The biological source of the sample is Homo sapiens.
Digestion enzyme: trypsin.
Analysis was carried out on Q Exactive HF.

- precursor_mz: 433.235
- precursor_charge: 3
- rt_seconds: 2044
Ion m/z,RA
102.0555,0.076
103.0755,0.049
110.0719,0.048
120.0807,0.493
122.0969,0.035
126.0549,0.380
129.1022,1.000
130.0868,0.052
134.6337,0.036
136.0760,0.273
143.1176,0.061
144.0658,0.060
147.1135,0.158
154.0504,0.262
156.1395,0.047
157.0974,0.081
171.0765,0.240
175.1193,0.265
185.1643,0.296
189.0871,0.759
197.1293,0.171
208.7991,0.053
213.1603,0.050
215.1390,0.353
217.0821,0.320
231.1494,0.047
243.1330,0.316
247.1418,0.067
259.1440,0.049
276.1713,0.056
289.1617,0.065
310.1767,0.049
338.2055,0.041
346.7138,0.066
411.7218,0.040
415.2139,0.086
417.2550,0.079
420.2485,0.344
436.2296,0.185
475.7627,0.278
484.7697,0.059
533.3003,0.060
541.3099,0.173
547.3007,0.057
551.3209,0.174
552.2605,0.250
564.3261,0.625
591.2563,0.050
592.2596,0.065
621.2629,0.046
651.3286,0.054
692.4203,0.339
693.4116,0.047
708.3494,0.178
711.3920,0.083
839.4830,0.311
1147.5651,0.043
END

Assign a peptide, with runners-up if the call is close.
SELEFKFNRK
Confidence: confident

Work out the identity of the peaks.
147.1135 = y1; 417.2550 = y3; 564.3261 = y4; 692.4203 = y5; 346.7138 = y5^2; 839.4830 = y6; 420.2485 = y6^2; 484.7697 = y7^2; 541.3099 = y8^2; 217.0821 = b2; 129.1022 = y1-18; 130.0868 = y1-17; 547.3007 = y4-17; 475.7627 = y7-18^2; 189.0871 = a2; 215.1390 = int(EL-28); 243.1330 = int(EL); 276.1713 = int(FK); 102.0555 = imm E; 120.0807 = imm F

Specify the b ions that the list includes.
b2.

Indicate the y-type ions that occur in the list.
y1, y3, y4, y5, y6, y7 and y8.

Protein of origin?
N-acetylneuraminate-9-phosphate synthase (NANS, Q9NR45), residues 56 to 65.

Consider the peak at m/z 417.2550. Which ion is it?
It is y3 at m/z 417.2550: the last 3 residues (NRK), charge 1+.